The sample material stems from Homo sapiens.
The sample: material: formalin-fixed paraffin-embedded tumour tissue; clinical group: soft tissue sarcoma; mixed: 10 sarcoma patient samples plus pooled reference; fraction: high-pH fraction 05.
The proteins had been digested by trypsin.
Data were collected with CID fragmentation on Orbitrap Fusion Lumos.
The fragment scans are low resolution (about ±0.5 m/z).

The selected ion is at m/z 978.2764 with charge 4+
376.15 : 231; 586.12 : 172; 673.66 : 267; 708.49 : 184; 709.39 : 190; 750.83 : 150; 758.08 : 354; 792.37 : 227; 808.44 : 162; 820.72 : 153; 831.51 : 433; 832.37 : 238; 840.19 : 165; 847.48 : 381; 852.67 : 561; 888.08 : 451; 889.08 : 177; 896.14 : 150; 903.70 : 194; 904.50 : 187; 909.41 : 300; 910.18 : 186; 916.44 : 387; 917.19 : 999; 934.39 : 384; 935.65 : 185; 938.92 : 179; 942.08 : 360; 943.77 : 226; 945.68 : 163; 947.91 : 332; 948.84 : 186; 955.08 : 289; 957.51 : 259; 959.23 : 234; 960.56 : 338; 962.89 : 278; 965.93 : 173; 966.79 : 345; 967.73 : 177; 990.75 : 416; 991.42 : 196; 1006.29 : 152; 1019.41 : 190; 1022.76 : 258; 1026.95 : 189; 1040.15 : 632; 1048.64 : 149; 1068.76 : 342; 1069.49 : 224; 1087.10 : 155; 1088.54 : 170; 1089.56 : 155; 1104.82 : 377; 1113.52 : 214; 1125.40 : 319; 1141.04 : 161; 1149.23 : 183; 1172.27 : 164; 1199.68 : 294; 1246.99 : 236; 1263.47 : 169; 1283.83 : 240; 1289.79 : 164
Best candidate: unidentified